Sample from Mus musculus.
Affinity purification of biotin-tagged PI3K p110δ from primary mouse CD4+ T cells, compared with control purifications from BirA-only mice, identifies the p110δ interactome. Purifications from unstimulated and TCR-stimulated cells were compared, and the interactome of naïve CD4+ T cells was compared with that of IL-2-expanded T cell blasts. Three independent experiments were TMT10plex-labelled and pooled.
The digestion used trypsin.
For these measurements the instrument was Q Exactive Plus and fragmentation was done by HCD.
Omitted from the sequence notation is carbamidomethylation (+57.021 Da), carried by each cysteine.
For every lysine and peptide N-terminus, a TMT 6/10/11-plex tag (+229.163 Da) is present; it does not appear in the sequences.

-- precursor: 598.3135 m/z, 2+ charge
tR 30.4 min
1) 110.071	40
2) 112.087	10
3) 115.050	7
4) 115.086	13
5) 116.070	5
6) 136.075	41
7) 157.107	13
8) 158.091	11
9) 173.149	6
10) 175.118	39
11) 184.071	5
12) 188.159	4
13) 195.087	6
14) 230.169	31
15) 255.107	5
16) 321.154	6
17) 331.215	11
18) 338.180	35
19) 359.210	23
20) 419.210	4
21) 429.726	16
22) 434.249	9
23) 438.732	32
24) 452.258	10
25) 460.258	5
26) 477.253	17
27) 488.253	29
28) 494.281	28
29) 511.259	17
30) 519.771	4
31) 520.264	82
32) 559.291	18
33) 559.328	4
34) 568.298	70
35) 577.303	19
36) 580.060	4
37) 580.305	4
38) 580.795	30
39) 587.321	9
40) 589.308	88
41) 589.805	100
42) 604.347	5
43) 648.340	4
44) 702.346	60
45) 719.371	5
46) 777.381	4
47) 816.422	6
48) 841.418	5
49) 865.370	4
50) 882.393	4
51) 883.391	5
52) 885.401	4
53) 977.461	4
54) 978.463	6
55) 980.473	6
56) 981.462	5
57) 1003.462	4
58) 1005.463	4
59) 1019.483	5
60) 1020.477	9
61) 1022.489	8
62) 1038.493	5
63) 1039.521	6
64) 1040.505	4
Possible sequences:
1) EEVDRYR - near certain, 98%
Mods: only the fixed ones | Calculated mass: 1194.6196 Da | Share of listed intensity explained: 56% | Bond coverage: 6 of 6 | Source protein: Acetyl-CoA carboxylase 1 (Acaca, Q5SWU9) | Position in protein: 728-734 | Taxon: Mus musculus | Measured neutral mass: 1194.612 Da
Peak identities:
112.087	imm. R-17
136.075	imm. Y
157.107	y1-18
158.091	y1-17
175.118	y1
230.169	cleaved tag
321.154	y2-17
331.215	a1
338.180	y2
359.210	b1
419.210	y6^2
429.726	b5^2
460.258	a2
477.253	y3-17
488.253	b2
494.281	y3
511.259	b6^2
559.328	a3
587.321	b3
589.308	p-18^2
589.805	p-17^2
702.346	b4
841.418	b5-17